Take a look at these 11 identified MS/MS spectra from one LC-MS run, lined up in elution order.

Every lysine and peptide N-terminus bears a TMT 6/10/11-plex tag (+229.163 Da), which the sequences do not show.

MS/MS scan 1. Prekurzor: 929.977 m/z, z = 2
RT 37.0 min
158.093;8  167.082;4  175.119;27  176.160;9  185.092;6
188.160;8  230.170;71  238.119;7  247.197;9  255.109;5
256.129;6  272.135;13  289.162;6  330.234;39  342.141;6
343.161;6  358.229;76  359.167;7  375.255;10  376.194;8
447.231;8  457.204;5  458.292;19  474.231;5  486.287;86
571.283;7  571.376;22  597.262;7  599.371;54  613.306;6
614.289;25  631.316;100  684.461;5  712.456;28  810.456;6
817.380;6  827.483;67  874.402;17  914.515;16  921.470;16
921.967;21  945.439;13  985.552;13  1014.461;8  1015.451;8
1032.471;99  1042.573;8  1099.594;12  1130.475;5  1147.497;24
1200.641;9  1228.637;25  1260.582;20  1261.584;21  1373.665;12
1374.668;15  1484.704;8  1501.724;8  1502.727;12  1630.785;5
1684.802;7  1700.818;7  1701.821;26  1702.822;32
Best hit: QQLLDSAGGEPSASNR (firm, 99%)
Calculated monoisotopic mass: 1857.9384 Da
Explained intensity: 89%
From protein: Nuclear migration protein nudC (nudC, Q9VVA6)
Fragment ions:
158.09,y1-NH3
167.08,internal PS-H2O
175.12,y1
185.09,internal PS
230.17,whole tag
238.12,internal PSA-H2O
256.13,internal PSA
272.14,y2-NH3
289.16,y2
330.23,a1
343.16,internal PSAS
358.23,b1
359.17,y3-NH3
376.19,y3
447.23,y4
457.20,internal PSASN
458.29,a2
486.29,b2
571.38,a3
599.37,b3
613.31,y6-H2O
614.29,y6-NH3
631.32,y6
684.46,a4
712.46,b4
810.46,b5-NH3
817.38,y8
827.48,b5
874.40,y9
914.52,b6
921.47,p-NH3++
921.97,p-NH3++ M+1
945.44,y10
985.55,b7
1014.46,y11-H2O
1015.45,y11-NH3
1032.47,y11
1042.57,b8
1099.59,b9
1130.48,y12-NH3
1147.50,y12
1200.64,a10
1228.64,b10
1260.58,y13
1261.58,y13 M+1
1373.67,y14
1374.67,y14 M+1
1484.70,y15-NH3
1501.72,y15
1502.73,y15 M+1

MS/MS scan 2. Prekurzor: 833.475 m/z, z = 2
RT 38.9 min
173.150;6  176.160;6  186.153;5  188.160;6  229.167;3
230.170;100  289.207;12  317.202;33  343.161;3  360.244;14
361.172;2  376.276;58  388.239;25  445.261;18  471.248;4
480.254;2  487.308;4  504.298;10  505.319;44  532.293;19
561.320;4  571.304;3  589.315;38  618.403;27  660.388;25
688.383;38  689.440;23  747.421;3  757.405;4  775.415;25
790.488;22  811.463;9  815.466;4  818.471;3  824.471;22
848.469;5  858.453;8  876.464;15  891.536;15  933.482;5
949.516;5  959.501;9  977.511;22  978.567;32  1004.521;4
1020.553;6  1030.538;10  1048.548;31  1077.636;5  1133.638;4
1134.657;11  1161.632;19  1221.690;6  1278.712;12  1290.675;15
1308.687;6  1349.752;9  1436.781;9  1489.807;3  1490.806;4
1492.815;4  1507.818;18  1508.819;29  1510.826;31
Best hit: SAGSGVSTTAIEK (firm, 99%)
Calculated monoisotopic mass: 1664.9351 Da
Explained intensity: 83%
From protein: Short stop, isoform H (shot, A1Z9J3)
Fragment ions:
230.17,whole tag
289.21,a1
317.20,b1
360.24,a2
361.17,internal STTA
376.28,y1
388.24,b2
445.26,b3
487.31,y2-H2O
504.30,a4
505.32,y2
532.29,b4
561.32,a5
571.30,b5-H2O
589.32,b5
618.40,y3
660.39,a6
688.38,b6
689.44,y4
747.42,a7
757.41,b7-H2O
775.42,b7
790.49,y5
824.47,p-H2O++
848.47,a8
858.45,b8-H2O
876.46,b8
891.54,y6
949.52,a9
959.50,b9-H2O
977.51,b9
978.57,y7
1020.55,a10
1030.54,b10-H2O
1048.55,b10
1077.64,y8
1133.64,a11
1134.66,y9
1161.63,b11
1221.69,y10
1278.71,y11
1290.68,b12
1349.75,y12

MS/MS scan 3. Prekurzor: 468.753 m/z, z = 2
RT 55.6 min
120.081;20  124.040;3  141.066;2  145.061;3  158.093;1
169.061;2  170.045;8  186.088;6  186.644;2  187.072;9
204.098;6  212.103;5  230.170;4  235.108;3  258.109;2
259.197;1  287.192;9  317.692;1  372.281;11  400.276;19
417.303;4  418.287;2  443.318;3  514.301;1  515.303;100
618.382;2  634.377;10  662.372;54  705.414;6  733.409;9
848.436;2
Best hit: GIDFANA (firm, 98%)
Calculated monoisotopic mass: 935.4915 Da
Explained intensity: 86%
From protein: Malate dehydrogenase, mitochondrial (Mdh2, Q9VEB1)
Fragment ions:
120.08,immonium F
186.09,y2-H2O
187.07,y2-NH3
204.10,y2
230.17,whole tag
258.11,y3-NH3
259.20,a1
287.19,b1
372.28,a2
400.28,b2
515.30,b3
634.38,a4
662.37,b4
705.41,a5
733.41,b5

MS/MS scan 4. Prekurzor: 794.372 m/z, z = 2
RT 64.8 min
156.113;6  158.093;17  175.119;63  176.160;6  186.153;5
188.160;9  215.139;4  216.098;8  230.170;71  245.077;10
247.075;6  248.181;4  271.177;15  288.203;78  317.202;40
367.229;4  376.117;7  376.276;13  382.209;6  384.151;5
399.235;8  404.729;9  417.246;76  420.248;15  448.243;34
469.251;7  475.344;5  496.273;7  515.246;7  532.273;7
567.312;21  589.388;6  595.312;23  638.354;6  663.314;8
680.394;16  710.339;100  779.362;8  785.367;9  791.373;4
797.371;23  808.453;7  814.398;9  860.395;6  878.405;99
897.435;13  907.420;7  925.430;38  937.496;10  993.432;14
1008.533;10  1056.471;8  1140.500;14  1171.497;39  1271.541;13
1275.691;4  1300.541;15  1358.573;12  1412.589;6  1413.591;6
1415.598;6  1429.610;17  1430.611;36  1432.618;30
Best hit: SMFDSQMDELR (firm, 99%)
Calculated monoisotopic mass: 1586.7272 Da
Explained intensity: 77%
From protein: Kinesin heavy chain (Khc, P17210)
Fragment ions:
158.09,y1-NH3
175.12,y1
216.10,internal SQ
230.17,whole tag
245.08,internal DE
247.08,internal MD
271.18,y2-NH3
288.20,y2
317.20,b1
376.12,internal MDE
399.24,y3-H2O
417.25,y3
420.25,a2
448.24,b2
515.25,y4-NH3
532.27,y4
567.31,a3
595.31,b3
663.31,y5
710.34,b4
779.36,b5-H2O
785.37,p-H2O++
791.37,y6
797.37,b5
860.40,y7-H2O
878.41,y7
897.44,a6
907.42,b6-H2O
925.43,b6
993.43,y8
1056.47,b7
1140.50,y9
1171.50,b8
1271.54,y10
1300.54,b9

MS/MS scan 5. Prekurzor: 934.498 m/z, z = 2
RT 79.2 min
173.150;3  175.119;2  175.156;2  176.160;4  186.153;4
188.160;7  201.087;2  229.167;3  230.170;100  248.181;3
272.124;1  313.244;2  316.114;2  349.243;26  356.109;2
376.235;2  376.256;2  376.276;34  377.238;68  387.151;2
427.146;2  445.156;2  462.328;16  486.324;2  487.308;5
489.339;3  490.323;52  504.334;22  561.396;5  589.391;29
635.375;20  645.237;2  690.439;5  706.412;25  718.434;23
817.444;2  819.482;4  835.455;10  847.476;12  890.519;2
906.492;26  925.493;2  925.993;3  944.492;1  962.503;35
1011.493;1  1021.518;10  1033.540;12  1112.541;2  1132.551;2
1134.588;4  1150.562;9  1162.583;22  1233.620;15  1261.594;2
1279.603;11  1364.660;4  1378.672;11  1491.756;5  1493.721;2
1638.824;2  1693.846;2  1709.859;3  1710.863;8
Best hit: FIVEEDAEAMQK (firm, 99%)
Calculated monoisotopic mass: 1866.9803 Da
Explained intensity: 91%
From protein: Troponin C, isoform 3 (TpnC73F, P47949)
Fragment ions:
201.09,internal AE
230.17,whole tag
272.12,internal AEA
316.11,internal EDA
349.24,a1
376.28,y1
377.24,b1
387.15,internal DAEA
445.16,internal EEDA
462.33,a2
486.32,y2-H2O
487.31,y2-NH3
490.32,b2
504.33,y2
561.40,a3
589.39,b3
635.38,y3
690.44,a4
706.41,y4
718.43,b4
817.44,y5-H2O
819.48,a5
835.46,y5
847.48,b5
906.49,y6
925.49,p-H2O++
925.99,p-NH3++
944.49,b6-H2O
962.50,b6
1021.52,y7
1033.54,b7
1132.55,y8-H2O
1134.59,a8
1150.56,y8
1162.58,b8
1233.62,b9
1261.59,y9-H2O
1279.60,y9
1364.66,b10
1378.67,y10
1491.76,y11

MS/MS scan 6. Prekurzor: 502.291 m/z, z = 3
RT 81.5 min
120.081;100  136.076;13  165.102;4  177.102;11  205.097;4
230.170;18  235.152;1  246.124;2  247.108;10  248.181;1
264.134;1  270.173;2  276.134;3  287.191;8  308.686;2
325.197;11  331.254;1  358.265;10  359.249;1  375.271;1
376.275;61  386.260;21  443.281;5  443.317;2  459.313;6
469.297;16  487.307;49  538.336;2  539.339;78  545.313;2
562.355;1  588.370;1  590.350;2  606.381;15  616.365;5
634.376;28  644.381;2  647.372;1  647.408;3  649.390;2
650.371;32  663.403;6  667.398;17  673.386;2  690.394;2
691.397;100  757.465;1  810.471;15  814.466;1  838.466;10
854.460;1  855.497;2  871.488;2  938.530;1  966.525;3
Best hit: GVTFGFQYK (firm, 99%)
Calculated monoisotopic mass: 1503.8491 Da
Explained intensity: 91%
From protein: Large ribosomal subunit protein uL6 (RpL9, P50882)
Fragment ions:
120.08,immonium F
136.08,immonium Y
177.10,internal FG-CO
205.10,internal FG
230.17,whole tag
270.17,y2++
276.13,internal FQ
287.19,b1
358.27,a2
359.25,y1-NH3
376.28,y1
386.26,b2
459.31,a3
469.30,b3-H2O
487.31,b3
539.34,y2
606.38,a4
616.37,b4-H2O
634.38,b4
649.39,y3-H2O
650.37,y3-NH3
663.40,a5
667.40,y3
673.39,b5-H2O
691.40,b5
810.47,a6
814.47,y4
838.47,b6
854.46,y5-NH3
871.49,y5
938.53,a7
966.53,b7

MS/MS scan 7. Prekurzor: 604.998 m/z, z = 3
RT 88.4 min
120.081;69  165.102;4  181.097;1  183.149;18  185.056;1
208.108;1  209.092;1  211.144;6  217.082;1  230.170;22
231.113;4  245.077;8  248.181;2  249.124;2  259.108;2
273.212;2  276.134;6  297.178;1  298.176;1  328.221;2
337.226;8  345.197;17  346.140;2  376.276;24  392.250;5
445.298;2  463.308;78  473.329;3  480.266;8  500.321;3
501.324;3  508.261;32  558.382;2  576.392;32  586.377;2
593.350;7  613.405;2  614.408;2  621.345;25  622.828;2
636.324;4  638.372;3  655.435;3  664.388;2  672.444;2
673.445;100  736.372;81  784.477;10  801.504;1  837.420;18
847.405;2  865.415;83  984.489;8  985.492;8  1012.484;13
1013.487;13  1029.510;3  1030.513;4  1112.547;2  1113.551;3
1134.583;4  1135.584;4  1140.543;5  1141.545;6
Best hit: DYIDEFQPLSK (firm, 99%)
Calculated monoisotopic mass: 1811.9711 Da
Explained intensity: 91%
From protein: mannose-6-phosphate isomerase (Mpi, Q9VH77)
Fragment ions:
120.08,immonium F
183.15,internal PL-CO
211.14,internal PL
217.08,internal DE-CO
230.17,whole tag
245.08,internal DE
276.13,internal FQ
298.18,internal PLS
328.22,y4-H2O++
337.23,y4++
345.20,b1
376.28,y1
392.25,y5-H2O++
445.30,y2-H2O
463.31,y2
480.27,a2
508.26,b2
558.38,y3-H2O
576.39,y3
593.35,a3
621.35,b3
655.44,y4-H2O
673.45,y4
736.37,b4
784.48,y5-NH3
801.50,y5
837.42,a5
847.41,b5-H2O
865.42,b5
984.49,a6
985.49,a6 M+1
1012.48,b6
1013.49,b6 M+1
1112.55,a7
1140.54,b7
1141.55,b7 M+1

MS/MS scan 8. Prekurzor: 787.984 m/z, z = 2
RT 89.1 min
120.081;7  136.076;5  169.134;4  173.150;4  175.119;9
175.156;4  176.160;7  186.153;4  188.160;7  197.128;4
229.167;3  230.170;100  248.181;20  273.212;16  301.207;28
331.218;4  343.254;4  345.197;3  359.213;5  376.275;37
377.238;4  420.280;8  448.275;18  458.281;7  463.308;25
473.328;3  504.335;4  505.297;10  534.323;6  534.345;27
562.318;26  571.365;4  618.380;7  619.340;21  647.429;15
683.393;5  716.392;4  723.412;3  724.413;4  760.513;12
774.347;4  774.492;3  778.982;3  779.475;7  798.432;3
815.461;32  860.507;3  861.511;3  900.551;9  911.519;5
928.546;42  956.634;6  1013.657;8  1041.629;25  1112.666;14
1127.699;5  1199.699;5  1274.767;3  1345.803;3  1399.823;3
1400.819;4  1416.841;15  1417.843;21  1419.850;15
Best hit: AFNGPVLIASK (firm, 99%)
Calculated monoisotopic mass: 1573.9598 Da
Explained intensity: 72%
Fragment ions:
120.08,immonium F
169.13,internal PV-CO
197.13,internal PV
230.17,whole tag
273.21,a1
301.21,b1
376.28,y1
420.28,a2
448.28,b2
463.31,y2
534.32,a3
534.35,y3
562.32,b3
619.34,b4
647.43,y4
716.39,b5
760.51,y5
778.98,p-H2O++
779.48,p-NH3++
798.43,b6-NH3
815.46,b6
900.55,a7
911.52,b7-NH3
928.55,b7
956.63,y7
1013.66,y8
1041.63,b8
1112.67,b9
1127.70,y9
1199.70,b10
1274.77,y10

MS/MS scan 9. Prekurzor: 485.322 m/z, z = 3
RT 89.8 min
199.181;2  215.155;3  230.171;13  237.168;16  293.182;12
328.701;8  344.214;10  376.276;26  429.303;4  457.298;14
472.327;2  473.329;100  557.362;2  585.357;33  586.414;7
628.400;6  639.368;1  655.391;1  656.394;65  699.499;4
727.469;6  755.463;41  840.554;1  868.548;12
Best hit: NALQVLIPK (good, 95%)
Calculated monoisotopic mass: 1452.9434 Da
Explained intensity: 79%
Fragment ions:
230.17,whole tag
237.17,y2++
344.21,b1
376.28,y1
473.33,y2
586.41,y3
628.40,a4
639.37,b4-NH3
656.39,b4
699.50,y4
727.47,a5
755.46,b5
840.55,a6
868.55,b6

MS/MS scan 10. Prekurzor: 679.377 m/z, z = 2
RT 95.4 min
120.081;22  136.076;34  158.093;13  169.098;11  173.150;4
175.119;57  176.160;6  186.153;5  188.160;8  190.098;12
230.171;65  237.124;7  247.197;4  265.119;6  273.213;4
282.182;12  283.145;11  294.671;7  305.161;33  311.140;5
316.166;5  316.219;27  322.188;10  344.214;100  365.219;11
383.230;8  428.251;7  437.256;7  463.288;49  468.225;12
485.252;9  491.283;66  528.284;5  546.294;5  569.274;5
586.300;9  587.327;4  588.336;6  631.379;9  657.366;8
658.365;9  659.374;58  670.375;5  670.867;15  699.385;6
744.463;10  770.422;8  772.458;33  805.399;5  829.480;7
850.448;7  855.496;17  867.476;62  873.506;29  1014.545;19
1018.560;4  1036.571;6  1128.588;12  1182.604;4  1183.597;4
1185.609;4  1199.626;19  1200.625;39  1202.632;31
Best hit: NFPALTYFR (firm, 99%)
Calculated monoisotopic mass: 1356.7393 Da
Explained intensity: 80%
From protein: Hulk, isoform F (hlk, E1JGY6)
Fragment ions:
120.08,immonium F
136.08,immonium Y
158.09,y1-NH3
169.10,internal PA
175.12,y1
230.17,whole tag
237.12,internal TY-CO
265.12,internal TY
282.18,internal PAL
283.15,internal YF-CO
305.16,y2-NH3
311.14,internal YF
316.17,internal FPA
316.22,a1
322.19,y2
344.21,b1
383.23,internal PALT
463.29,a2
468.23,y3-NH3
485.25,y3
491.28,b2
546.29,internal PALTY
569.27,y4-NH3
586.30,y4
588.34,b3
631.38,a4
659.37,b4
670.38,p-H2O++
670.87,p-NH3++
699.39,y5
744.46,a5
770.42,y6
772.46,b5
850.45,y7-NH3
855.50,b6-H2O
867.48,y7
873.51,b6
1014.55,y8
1018.56,b7-H2O
1036.57,b7

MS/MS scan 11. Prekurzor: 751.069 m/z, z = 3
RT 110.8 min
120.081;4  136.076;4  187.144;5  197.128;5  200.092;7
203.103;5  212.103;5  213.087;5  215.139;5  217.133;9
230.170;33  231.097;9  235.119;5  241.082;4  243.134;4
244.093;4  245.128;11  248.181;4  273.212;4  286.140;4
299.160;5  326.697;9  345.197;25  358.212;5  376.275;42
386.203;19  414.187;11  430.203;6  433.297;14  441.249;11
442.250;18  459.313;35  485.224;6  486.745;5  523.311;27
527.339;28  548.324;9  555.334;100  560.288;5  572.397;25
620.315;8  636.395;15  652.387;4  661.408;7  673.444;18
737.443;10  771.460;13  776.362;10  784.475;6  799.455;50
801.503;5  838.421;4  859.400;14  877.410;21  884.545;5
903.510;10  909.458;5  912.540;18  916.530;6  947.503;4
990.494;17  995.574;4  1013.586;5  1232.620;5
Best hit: DPIPFLTEEDQTLM[Oxidation]K (firm, 99%)
Calculated monoisotopic mass: 2250.1859 Da
Explained intensity: 69%
Fragment ions:
120.08,immonium F
187.14,internal LT-CO
197.13,internal LT-H2O
203.10,internal TE-CO
213.09,internal TE-H2O
215.14,internal LT
217.13,internal PF-CO
230.17,whole tag
231.10,internal TE
244.09,internal DQ
245.13,internal PF
345.20,b1
358.21,internal IPF
376.28,y1
442.25,b2
459.31,y2-CH4SO
523.31,y2
527.34,a3
555.33,b3
572.40,y3-CH4SO
636.40,y3
652.39,b4
673.44,y4-CH4SO
737.44,y4
771.46,a5
799.46,b5
801.50,y5-CH4SO
884.55,a6
912.54,b6
916.53,y6-CH4SO
995.57,b7-H2O
1013.59,b7

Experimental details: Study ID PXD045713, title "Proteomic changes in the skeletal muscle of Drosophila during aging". The sample was prepared from Drosophila melanogaster. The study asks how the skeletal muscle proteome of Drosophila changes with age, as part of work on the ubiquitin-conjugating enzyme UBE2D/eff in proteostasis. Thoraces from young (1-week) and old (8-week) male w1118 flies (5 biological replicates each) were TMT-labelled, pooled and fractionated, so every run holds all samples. The sample: run type: fraction series; strain: w1118; material: thorax (skeletal muscle), male; mixed conditions: age 1 week and 8 weeks; fraction: 13. Cleaved with trypsin. Instrument and fragmentation method: Orbitrap Fusion, HCD.